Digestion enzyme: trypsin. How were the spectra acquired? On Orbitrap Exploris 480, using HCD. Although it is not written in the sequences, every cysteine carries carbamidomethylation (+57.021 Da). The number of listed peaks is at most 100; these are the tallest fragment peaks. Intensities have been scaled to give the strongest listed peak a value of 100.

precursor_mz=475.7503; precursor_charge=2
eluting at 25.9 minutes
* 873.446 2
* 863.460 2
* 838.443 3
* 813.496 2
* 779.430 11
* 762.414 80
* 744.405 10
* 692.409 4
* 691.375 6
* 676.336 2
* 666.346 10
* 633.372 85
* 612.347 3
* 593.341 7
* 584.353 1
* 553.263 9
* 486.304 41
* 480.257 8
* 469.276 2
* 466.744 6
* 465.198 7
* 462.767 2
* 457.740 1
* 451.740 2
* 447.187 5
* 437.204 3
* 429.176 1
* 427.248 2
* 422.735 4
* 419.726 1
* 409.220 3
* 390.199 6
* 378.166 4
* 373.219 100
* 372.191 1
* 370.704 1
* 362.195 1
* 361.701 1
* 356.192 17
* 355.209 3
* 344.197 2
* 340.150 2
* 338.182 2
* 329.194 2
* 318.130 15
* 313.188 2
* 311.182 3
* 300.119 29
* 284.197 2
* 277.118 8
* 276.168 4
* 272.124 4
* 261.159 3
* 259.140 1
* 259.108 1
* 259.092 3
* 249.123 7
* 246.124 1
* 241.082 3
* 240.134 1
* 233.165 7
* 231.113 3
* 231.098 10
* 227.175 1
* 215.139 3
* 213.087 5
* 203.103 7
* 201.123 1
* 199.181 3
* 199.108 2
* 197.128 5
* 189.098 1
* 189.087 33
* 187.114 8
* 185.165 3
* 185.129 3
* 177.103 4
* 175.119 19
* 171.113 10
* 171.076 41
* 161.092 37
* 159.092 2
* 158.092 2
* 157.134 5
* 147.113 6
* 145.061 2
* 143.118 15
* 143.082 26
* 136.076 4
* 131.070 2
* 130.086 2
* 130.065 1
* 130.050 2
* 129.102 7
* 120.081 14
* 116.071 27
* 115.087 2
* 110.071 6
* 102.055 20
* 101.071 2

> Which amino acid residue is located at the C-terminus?
R (arginine).

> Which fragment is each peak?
[(175.119, "y1 +R"), (276.168, "y2 +T"), (373.219, "y3 +P"), (486.304, "y4 +I"), (633.372, "y5 +F"), (762.414, "y6 +E"), (863.460, "y7 +T"), (189.087, "b2 +ST"), (318.130, "b3 +E"), (465.198, "b4 +F"), (158.092, "y1-NH3"), (259.140, "y2-NH3"), (355.209, "y3-H2O"), (356.192, "y3-NH3"), (469.276, "y4-NH3"), (744.405, "y6-H2O"), (171.076, "b2-H2O"), (300.119, "b3-H2O"), (447.187, "b4-H2O"), (161.092, "a2"), (437.204, "a4"), (466.744, "prec-H2O++"), (171.113, "int PT-CO"), (199.108, "int PT"), (203.103, "int TE-CO"), (213.087, "int TE-H2O"), (231.098, "int TE"), (233.165, "int FI-CO"), (249.123, "int EF-CO"), (259.108, "int EF-H2O"), (261.159, "int FI"), (277.118, "int EF"), (372.191, "int EFI-H2O"), (378.166, "int TEF"), (390.199, "int EFI"), (102.055, "imm E"), (120.081, "imm F")]

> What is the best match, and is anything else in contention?
STEFIPTR
Conf.: 0.99

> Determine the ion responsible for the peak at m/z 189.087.
The signal at m/z 189.087 corresponds to b2, namely the first 2 residues (ST), charge 1+.

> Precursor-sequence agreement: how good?
Referenced to the computed m/z of 475.7507, the error is -0.9 ppm.